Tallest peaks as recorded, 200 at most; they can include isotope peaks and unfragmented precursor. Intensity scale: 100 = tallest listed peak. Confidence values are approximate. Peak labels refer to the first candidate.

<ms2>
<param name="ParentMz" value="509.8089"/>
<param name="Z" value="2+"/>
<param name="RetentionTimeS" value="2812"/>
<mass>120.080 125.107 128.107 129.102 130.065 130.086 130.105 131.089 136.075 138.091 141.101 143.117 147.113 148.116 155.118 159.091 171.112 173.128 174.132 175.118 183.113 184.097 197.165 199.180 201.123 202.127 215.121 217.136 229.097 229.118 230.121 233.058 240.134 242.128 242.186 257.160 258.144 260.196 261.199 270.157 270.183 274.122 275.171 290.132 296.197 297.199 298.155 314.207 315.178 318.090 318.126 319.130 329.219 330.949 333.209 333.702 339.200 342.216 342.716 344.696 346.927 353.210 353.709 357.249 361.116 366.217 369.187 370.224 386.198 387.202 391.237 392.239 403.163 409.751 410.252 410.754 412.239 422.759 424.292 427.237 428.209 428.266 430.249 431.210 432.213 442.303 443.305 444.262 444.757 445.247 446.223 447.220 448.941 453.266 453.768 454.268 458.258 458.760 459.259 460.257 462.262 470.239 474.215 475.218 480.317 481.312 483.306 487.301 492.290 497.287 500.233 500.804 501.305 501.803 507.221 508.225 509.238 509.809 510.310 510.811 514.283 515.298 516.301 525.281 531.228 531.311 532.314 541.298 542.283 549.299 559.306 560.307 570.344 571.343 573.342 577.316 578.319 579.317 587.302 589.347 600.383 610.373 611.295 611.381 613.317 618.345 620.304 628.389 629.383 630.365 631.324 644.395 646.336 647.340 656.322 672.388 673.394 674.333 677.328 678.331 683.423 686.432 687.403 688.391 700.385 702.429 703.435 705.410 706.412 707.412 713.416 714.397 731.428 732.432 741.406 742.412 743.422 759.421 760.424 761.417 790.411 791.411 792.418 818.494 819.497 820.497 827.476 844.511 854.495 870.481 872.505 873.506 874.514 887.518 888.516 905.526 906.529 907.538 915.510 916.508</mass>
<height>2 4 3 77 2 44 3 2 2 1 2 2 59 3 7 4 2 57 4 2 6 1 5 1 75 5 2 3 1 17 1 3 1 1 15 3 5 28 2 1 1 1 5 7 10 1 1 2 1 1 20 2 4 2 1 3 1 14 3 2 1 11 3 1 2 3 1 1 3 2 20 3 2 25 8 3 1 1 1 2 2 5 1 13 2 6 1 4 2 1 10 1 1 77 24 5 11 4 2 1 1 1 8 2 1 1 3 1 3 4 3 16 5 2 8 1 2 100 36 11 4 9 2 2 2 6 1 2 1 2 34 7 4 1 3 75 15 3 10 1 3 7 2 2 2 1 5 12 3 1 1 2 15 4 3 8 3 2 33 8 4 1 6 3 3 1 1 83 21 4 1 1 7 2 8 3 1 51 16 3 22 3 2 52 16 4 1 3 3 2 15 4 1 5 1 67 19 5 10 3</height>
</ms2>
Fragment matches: 147.113 (y_1 +K); 260.196 (y_2 +I); 391.237 (y_3 +M); 577.316 (y_4 +W); 705.410 (y_5 +K); 353.210 (y_5^2+); 818.494 (y_6 +I); 409.751 (y_6^2+); 905.526 (y_7 +S); 453.266 (y_7^2+); 201.123 (b_2 +LS); 314.207 (b_3 +I); 442.303 (b_4 +K); 759.421 (b_6 +WM); 872.505 (b_7 +I); 129.102 (y_1-H2O); 130.086 (y_1-NH3); 242.186 (y_2-H2O); 559.306 (y_4-H2O); 344.696 (y_5-NH3^2+); 887.518 (y_7-H2O); 444.262 (y_7-H2O^2+); 444.757 (y_7-NH3^2+); 183.113 (b_2-H2O); 296.197 (b_3-H2O); 424.292 (b_4-H2O); 610.373 (b_5-H2O); 741.406 (b_6-H2O); 854.495 (b_7-H2O); 173.128 (a_2); 731.428 (a_6); 844.511 (a_7); 500.804 (p-H2O^2+); 509.809 (p^2+); 290.132 (internal WM-CO); 318.126 (internal WM); 329.219 (internal SIK); 428.266 (internal IKW); 431.210 (internal WMI); 446.223 (internal KWM); 515.298 (internal SIKW); 159.091 (imm. W); 130.105 (y_1-H2O isotope); 131.089 (y_1-NH3 isotope); 148.116 (y_1 isotope); 174.132 (a_2 isotope); 202.127 (b_2 isotope); 261.199 (y_2 isotope); 297.199 (b_3-H2O isotope); 319.130 (internal WM isotope); 353.709 (y_5^2+ isotope); 392.239 (y_3 isotope); 410.252 (y_6^2+ isotope); 410.754 (y_6^2+ 2nd isotope); 432.213 (internal WMI isotope); 443.305 (b_4 isotope); 453.768 (y_7^2+ isotope); 454.268 (y_7^2+ 2nd isotope); 501.305 (p-H2O^2+ isotope); 501.803 (p-H2O^2+ 2nd isotope); 510.310 (p^2+ isotope); 510.811 (p^2+ 2nd isotope); 516.301 (internal SIKW isotope); 560.307 (y_4-H2O isotope); 578.319 (y_4 isotope); 579.317 (y_4 2nd isotope); 611.381 (b_5-H2O isotope); 706.412 (y_5 isotope); 707.412 (y_5 2nd isotope); 732.432 (a_6 isotope); 742.412 (b_6-H2O isotope); 743.422 (b_6-H2O 2nd isotope); 760.424 (b_6 isotope); 819.497 (y_6 isotope); 820.497 (y_6 2nd isotope); 873.506 (b_7 isotope); 874.514 (b_7 2nd isotope); 888.516 (y_7-H2O isotope); 906.529 (y_7 isotope); 907.538 (y_7 2nd isotope)
Matches:
- LSIKWMIK 0.99
Elemental formula: C49H83N11O10S
Theoretical neutral mass: 1017.6045 Da
Intensity explained: 77%
Bond coverage: 7 of 7
Protein: Proton-activated chloride channel (PACC1, Q9H813)
Residues: 326-333
Residues the ladder does not order: none

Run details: The sample material stems from Homo sapiens. Proteolytic enzyme: trypsin. Fragmentation = HCD.